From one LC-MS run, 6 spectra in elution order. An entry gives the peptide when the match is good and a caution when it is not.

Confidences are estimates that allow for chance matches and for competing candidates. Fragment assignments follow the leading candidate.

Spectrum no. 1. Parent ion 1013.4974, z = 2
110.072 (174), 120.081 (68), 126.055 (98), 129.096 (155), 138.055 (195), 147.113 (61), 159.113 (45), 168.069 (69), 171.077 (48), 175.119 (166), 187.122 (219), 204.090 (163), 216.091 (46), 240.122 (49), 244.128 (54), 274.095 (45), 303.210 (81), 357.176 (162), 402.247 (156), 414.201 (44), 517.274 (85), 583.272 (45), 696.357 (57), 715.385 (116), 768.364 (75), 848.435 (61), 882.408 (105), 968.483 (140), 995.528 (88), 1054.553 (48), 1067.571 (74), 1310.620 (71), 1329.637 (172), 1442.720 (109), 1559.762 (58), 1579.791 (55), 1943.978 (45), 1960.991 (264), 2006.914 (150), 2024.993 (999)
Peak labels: y1 +R (175.119) | y4 +GVA (402.247) | y5 +N[+0.9840] (517.274) | y10 (968.483) | y11 +V (1067.571) | y13 +C[+45.9877]I (1329.637) | y14 +L (1442.720) | y15 +H (1579.791) | b5 (583.272) | b6 +L (696.357) | precursor (2024.993) | internal-VGS (244.128) | H immonium (110.072)
Peptide: INM[+15.9949]AHLC[+45.9877]IVGSHAVN[+0.9840]GVAR at M+1 (strong)
Elemental formula: C84H141N27O25S3
Matched intensity: 46%
Precursor neutral mass: 2024.980 Da (M+1 peak)

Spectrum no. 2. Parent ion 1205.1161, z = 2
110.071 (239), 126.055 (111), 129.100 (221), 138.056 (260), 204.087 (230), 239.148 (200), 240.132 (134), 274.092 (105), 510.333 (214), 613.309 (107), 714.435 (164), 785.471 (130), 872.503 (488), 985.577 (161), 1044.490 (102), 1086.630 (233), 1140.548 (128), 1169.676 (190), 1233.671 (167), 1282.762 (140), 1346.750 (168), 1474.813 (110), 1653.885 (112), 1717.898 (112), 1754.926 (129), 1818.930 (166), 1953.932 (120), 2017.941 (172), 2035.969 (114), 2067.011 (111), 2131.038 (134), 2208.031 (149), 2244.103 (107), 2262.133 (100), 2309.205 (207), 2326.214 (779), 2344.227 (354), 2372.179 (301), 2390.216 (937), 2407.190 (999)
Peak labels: y4 (510.333) | y6 +GF (714.435) | y7 +A (785.471) | y8 +S (872.503) | y9 +I (985.577) | y10 +T (1086.630) | y11 +M[+15.9949] (1233.671) | y12 +L (1346.750) | y13 +Q (1474.813) | y15 +NE (1717.898) | y16 +T (1818.930) | b18 (2035.969) | b20 +LL (2262.133) | y11-CH4SO (1169.676) | y12-CH4SO (1282.762) | b2-H2O (239.148) | b2-NH3 (240.132) | b9-H2O (1044.490) | b18-H2O (2017.941) | b19-H2O (2131.038) | b20-H2O (2244.103) | H immonium (110.071)
Peptide: QKTTMTNEQLM[+15.9949]TISAGFHLLK at M+1 (very strong)
Elemental formula: C104H174N28O33S2
Matched intensity: 41%
Precursor neutral mass: 2408.218 Da (M+1 peak)

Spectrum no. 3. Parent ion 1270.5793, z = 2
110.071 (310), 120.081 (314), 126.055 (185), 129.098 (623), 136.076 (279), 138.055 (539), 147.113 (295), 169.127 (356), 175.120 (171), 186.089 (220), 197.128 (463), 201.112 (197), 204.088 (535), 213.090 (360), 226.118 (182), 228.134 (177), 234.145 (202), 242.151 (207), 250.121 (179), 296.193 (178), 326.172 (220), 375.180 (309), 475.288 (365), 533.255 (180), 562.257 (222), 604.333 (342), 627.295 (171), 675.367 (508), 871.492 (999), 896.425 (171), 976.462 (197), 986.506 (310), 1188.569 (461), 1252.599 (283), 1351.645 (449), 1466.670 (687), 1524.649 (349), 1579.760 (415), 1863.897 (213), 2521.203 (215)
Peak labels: y1 +K (147.113) | y2 +S (234.145) | y4 +LQ (475.288) | y5 +E (604.333) | y6 +A (675.367) | y8 +PV (871.492) | y9 +D (986.506) | y11 +SD (1188.569) | y12 +Y (1351.645) | y13 +D (1466.670) | y14 +L (1579.760) | y17 +GNL (1863.897) | b3 +GIG (228.134) | b9-CH4SO (896.425) | internal-PV (197.128) | internal-LQ (242.151) | Y immonium (136.076)
Peptide: GIGM[+15.9949]WN[+0.9840]GNLLDYSDDPVAELQSK at M+1 (moderate) or GIGM[+15.9949]WN[+0.9840]GN[+0.9840]LLDYSDDPVAELQSK (very weak) or GIGMW[+15.9949]N[+0.9840]GN[+0.9840]LLDYSDDPVAELQSK (very weak)
Precursor neutral mass: 2539.144 Da (M+1 peak)

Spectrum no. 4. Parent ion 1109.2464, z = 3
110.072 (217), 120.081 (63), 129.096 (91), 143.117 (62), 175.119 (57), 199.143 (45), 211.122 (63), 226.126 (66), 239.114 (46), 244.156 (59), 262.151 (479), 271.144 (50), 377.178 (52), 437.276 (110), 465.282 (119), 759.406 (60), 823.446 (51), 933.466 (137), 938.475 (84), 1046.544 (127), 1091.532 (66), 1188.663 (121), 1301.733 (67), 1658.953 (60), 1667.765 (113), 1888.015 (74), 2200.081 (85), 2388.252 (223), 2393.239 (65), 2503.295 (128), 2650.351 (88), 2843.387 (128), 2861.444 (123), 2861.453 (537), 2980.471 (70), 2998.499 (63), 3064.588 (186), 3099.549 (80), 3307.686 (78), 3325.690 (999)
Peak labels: y1 +R (175.119) | y2 +S (262.151) | y23 (2503.295) | y24 +F (2650.351) | y26 +PN (2861.444) | y27 +H (2998.499) | y28 +T (3099.549) | b4 (465.282) | b7 +PNF (823.446) | b28 (3064.588) | y27-H2O (2980.471) | b10-NH3 (1091.532) | H immonium (110.072) | F immonium (120.081)
Peptide: IITHPNFNGNTLDNDIM[+15.9949]LIKLSSPATLNSR (very weak)
Precursor neutral mass: 3324.717 Da

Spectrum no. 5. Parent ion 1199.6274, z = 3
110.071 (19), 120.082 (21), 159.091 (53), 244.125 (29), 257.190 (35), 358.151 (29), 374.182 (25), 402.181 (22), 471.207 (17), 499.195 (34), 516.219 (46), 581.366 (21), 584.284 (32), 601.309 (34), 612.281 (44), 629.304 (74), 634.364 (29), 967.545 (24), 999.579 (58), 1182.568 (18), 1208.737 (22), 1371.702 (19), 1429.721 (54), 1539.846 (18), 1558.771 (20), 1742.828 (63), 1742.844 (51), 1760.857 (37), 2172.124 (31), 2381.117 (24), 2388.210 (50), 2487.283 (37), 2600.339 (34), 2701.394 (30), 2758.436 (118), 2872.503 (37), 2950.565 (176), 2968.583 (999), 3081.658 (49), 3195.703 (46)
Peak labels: y13 (1429.721) | y14 +E (1558.771) | y15 +W[+15.9949] (1760.857) | y19 (2172.124) | y21 +SE (2388.210) | y22 +V (2487.283) | y23 +L (2600.339) | y24 +T (2701.394) | y25 +G (2758.436) | y27 +PI (2968.583) | y28 +I (3081.658) | y29 +N (3195.703) | b4 (402.181) | b5 +N (516.219) | b6 +I (629.304) | y15-H2O (1742.828) | y27-H2O (2950.565) | b5-NH3 (499.195) | b6-NH3 (612.281) | a4 (374.182) | a6 (601.309) | internal-GWN (358.151) | internal-PIGTLV (581.366) | W immonium (159.091)
Peptide: SAGWNIPIGTLVSEGILKW[+15.9949]EGPEKEQIESAVSR (weak)
Precursor neutral mass: 3595.860 Da

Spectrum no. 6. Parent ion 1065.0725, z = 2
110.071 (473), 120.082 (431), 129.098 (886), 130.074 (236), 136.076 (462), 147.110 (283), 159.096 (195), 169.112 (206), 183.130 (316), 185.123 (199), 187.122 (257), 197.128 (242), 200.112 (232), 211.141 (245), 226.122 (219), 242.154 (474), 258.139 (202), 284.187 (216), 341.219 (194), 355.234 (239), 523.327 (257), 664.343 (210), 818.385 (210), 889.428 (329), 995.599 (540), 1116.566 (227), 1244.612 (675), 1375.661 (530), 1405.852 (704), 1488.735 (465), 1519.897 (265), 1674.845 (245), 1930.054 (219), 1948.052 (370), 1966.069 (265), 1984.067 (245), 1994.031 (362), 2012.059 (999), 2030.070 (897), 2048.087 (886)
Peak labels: y1 +K (147.110) | y7 (818.385) | y8 +A (889.428) | y10 +NI (1116.566) | y12 +GA (1244.612) | y13 +M (1375.661) | y14 +L (1488.735) | y16 +SV (1674.845) | b4 (355.234) | b6-H2O (523.327) | internal-GIAV (341.219)
Peptide: LGIAVSVLMGANIANEVAEEK at M+1 (strong)
Elemental formula: C92H158N24O31S
Matched intensity: 24%
Precursor neutral mass: 2128.130 Da (M+1 peak)

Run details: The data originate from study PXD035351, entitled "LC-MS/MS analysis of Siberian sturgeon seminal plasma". The sample was prepared from Acipenser baerii. Proteomic characterisation of seminal plasma from mature male Siberian sturgeon after hormone-induced spermiation, combining gel-free LC-MS/MS with 2DE and blue native/SDS-PAGE. There are no experimental groups; six males were sampled and each sample was acquired over several MS1 scan ranges. Recorded for this sample: material: seminal plasma; treatment: LH-RH injection. For digestion, trypsin was used. Which instrument? Orbitrap Exploris 480.